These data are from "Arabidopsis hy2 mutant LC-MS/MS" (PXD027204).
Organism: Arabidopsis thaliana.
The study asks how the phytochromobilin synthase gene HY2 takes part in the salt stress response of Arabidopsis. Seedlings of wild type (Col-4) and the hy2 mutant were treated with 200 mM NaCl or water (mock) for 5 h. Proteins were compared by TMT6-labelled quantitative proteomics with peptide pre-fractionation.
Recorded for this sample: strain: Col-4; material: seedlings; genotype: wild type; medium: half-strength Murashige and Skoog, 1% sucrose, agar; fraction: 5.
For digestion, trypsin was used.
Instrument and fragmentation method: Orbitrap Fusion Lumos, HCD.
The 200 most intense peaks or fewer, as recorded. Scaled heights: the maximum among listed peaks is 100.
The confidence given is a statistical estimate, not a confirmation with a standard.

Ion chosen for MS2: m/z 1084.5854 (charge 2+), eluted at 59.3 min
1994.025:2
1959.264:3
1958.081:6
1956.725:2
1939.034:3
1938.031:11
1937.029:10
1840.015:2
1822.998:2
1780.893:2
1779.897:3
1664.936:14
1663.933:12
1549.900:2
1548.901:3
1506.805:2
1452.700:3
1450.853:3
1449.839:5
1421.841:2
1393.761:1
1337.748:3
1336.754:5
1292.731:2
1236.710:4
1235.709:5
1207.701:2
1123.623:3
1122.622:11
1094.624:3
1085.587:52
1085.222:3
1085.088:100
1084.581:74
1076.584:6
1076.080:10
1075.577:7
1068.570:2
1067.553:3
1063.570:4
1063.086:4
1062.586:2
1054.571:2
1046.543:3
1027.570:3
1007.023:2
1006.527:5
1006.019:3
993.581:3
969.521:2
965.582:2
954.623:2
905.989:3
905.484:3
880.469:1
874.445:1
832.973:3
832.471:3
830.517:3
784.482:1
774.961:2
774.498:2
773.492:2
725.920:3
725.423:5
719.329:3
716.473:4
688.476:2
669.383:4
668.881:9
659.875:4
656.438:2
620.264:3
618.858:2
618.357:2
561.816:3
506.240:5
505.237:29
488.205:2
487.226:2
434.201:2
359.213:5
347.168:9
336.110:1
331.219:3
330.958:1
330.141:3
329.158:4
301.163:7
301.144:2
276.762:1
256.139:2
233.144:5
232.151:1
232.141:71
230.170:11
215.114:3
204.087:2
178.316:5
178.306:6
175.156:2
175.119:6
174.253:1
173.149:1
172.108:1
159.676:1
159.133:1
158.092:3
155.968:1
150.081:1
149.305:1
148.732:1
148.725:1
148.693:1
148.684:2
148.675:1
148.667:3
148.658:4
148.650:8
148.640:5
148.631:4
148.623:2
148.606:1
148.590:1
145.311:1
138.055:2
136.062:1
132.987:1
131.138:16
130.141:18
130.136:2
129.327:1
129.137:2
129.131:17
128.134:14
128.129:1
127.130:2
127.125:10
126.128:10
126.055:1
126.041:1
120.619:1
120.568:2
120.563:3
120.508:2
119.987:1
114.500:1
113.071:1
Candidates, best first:
- [TMT6plex]-EK[TMT6plex]GGYEITIVDASN[Deamidated]GR (99%)
Mods: a TMT 6/10/11-plex tag on the N-terminus, a TMT 6/10/11-plex tag on K2 and deamidation on N14 | Precursor mass error: +1.7 ppm | Intensity explained: 80% | Bonds covered: 15 of 15 | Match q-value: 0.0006 | Measured neutral mass: 2167.156 Da | Order not fixed by the main ion series: none
Peak labels: 175.119 [y1], 232.141 [y2], 347.168 [y3], 434.201 [y4], 505.237 [y5], 620.264 [y6], 719.329 [y7], 1046.543 [y10], 1452.700 [y14], 905.484 [y15++], 359.213 [b1], 716.473 [b2], 773.492 [b3], 830.517 [b4], 993.581 [b5], 1122.622 [b6], 1235.709 [b7], 1336.754 [b8], 668.881 [b8++], 1449.839 [b9], 725.423 [b9++], 1548.901 [b10], 774.961 [b10++], 1663.933 [b11], 832.471 [b11++], 1937.029 [b14], 158.092 [y1-NH3], 215.114 [y2-NH3], 329.158 [y3-H2O], 330.141 [y3-NH3], 487.226 [y5-H2O], 659.875 [b8-H2O++], 331.219 [a1], 688.476 [a2], 965.582 [a5], 1094.624 [a6], 1421.841 [a9], 1075.577 [precursor-H2O++], 1076.080 [precursor-NH3++], 1084.581 [precursor++], 230.170 [intact tag], 126.128 [reporter ion], 127.125 [reporter ion], 127.130 [reporter ion], 128.129 [reporter ion], 128.134 [reporter ion], 129.131 [reporter ion], 129.137 [reporter ion], 130.136 [reporter ion], 130.141 [reporter ion], 131.138 [reporter ion], 233.144 [y2 M+1], 506.240 [y5 M+1], 669.383 [b8++ M+1], 725.920 [b9++ M+1], 774.498 [b3 M+1], 832.973 [b11++ M+1], 905.989 [y15++ M+1], 1076.584 [precursor-NH3++ M+1], 1085.088 [precursor++ M+1], 1085.587 [precursor++ M+2], 1123.623 [b6 M+1], 1236.710 [b7 M+1], 1337.748 [b8 M+1], 1450.853 [b9 M+1], 1549.900 [b10 M+1], 1664.936 [b11 M+1], 1938.031 [b14 M+1], 1939.034 [b14 M+2]